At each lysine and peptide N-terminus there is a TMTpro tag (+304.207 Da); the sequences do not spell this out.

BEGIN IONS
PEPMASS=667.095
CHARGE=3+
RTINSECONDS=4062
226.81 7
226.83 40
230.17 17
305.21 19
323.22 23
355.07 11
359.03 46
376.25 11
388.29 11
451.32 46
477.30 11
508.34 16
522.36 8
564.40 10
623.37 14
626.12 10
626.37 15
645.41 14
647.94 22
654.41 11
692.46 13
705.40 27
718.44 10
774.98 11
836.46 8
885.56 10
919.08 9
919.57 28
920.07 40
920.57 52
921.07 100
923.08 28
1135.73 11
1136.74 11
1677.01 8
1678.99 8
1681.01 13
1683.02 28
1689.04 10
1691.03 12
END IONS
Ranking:
* ATIDGLKQLK 0.99
Share of listed intensity explained: 26%
Bonds covered: 6 of 9
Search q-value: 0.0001
Taxon: Bdellovibrio bacteriovorus
Observed mass: 1998.263 Da
Order not fixed by the main ion series: I3-D4, G5-K7
Peaks accounted for: 451.32 [y1] | 564.40 [y2] | 692.46 [y3] | 647.94 [y6(2+)] | 376.25 [b1] | 477.30 [b2] | 705.40 [b4] | 654.41 [b7(2+)] | 718.44 [b8(2+)] | 774.98 [b9(2+)] | 645.41 [b7-H2O(2+)] | 305.21 [whole tag]

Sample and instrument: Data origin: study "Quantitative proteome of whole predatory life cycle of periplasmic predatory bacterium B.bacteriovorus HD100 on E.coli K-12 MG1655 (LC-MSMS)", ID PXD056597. Source organism: Bdellovibrio bacteriovorus HD100. Experimental condition: strain: HD100 and K-12 MG1655; material: cell pellet; genotype: wild type; medium: Ca/HEPES buffer. Proteolytic enzyme: trypsin. Mass spectrometer used: Orbitrap Fusion Lumos.